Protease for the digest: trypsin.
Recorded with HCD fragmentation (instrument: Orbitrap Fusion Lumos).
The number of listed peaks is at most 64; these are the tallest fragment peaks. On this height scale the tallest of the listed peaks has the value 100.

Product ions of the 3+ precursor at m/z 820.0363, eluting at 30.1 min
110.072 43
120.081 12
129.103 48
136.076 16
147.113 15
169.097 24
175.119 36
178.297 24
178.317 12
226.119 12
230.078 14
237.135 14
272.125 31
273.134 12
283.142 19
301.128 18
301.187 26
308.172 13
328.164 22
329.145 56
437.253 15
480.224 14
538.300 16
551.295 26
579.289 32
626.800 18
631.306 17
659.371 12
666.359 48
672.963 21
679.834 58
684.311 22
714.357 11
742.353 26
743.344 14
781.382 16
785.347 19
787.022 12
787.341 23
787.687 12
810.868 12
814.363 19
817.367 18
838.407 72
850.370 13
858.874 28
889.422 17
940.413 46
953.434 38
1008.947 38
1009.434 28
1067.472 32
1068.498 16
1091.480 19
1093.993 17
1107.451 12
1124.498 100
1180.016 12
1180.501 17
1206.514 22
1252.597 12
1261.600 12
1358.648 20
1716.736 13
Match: VD(+57.02)GLHYFSDDKGNDGDQTYVR (probable, 85%)
Modifications: carbamidomethylation on D2; Elemental formula: C105H152N30O39; Theoretical neutral mass: 2457.0833 Da; Bonds covered: 18 of 20; Observed mass: 2457.087 Da; Residues whose order the peaks leave open: S8-D9, Y19-V20
Identified fragments: imm. H = 110.072 | imm. F = 120.081 | imm. Y = 136.076 | y1+ = 175.119 | internal D(+57.02)G = 230.078 | b2+ = 272.125 | internal HY-CO = 273.134 | internal HY = 301.128 | internal GLH = 308.172 | b3+ = 329.145 | y3+ = 437.253 | internal D(+57.02)GLH = 480.224 | y4+ = 538.300 | a5+ = 551.295 | b5+ = 579.289 | y11++ = 626.800 | y5+ = 666.359 | y12++ = 684.311 | a6+ = 714.357 | b6+ = 742.353 | y6+ = 781.382 | y14++ = 785.347 | precursor-NH3+++ = 814.363 | y7+ = 838.407 | y15-NH3++ = 850.370 | y15++ = 858.874 | b7+ = 889.422 | y16++ = 940.413 | y8+ = 953.434 | y17++ = 1008.947 | y9+ = 1067.472 | b9+ = 1091.480 | y19++ = 1093.993 | y10+ = 1124.498 | y20++ = 1180.016 | b10+ = 1206.514 | y11+ = 1252.597 | y15+ = 1716.736